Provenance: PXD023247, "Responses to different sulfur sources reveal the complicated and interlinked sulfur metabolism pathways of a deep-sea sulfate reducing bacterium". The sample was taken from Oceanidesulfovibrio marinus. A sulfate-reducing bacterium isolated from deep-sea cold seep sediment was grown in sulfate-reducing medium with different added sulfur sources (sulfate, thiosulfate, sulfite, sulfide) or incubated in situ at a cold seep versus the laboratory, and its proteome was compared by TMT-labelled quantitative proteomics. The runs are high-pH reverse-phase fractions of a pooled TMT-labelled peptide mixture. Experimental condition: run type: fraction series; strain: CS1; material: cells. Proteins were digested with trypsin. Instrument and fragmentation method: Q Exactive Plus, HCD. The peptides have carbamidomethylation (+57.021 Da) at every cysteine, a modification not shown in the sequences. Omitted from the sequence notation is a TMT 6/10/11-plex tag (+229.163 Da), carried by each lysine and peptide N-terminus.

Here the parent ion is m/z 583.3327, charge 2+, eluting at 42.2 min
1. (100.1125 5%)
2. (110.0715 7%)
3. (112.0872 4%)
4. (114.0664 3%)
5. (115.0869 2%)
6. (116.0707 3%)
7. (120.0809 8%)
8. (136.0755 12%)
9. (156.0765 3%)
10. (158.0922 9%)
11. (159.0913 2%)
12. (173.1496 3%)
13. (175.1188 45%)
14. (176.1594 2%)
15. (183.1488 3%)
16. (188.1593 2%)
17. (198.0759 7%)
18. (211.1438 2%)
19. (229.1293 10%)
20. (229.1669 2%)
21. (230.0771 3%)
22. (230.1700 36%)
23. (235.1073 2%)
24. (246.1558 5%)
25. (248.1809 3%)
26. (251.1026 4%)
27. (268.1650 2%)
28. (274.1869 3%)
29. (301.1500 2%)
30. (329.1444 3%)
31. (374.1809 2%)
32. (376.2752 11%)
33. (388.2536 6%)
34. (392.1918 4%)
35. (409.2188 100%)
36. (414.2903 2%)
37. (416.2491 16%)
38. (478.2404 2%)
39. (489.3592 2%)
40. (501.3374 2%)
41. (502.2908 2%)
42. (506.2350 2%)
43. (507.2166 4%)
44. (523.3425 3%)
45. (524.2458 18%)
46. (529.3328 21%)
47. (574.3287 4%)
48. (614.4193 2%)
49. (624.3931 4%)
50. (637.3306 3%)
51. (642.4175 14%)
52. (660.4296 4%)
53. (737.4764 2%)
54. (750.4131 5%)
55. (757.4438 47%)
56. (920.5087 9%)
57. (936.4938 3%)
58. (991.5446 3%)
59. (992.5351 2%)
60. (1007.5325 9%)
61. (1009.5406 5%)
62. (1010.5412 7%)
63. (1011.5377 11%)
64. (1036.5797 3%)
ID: WLIN[Deamidated]YAR
Confidence: 99%
Modified residues: deamidation on N4
Formula: C53[13C]4H85N12[15N]O13
Explained intensity: 73%
Bond coverage: 6 of 6
Protein match: Small ribosomal subunit protein uS7 (rpsG, A0A6P1ZH07)
Location: 103-109
Taxon: Oceanidesulfovibrio marinus
Observed mass: 1164.651 Da
Order not fixed by the main ion series: none
Identified fragments: y_3 (409.2188); b_4 (757.4438); y_1 (175.1188); tag ion (230.1700); b_2 (529.3328); y_4 (524.2458); b_1 (416.2491); b_3 (642.4175); imm Y (136.0755); y_2-NH3 (229.1293); y_1-NH3 (158.0922); b_5 (920.5087); a_1 (388.2536); y_6 (750.4131); y_2 (246.1558); y_4-NH3 (507.2166); y_3-NH3 (392.1918); imm R-NH3 (112.0872); precursor-H2O^2 (574.3287); y_5 (637.3306); b_6 (991.5446); int(YA) (235.1073); a_3 (614.4193); a_2 (501.3374); imm W (159.0913); y_4-H2O (506.2350)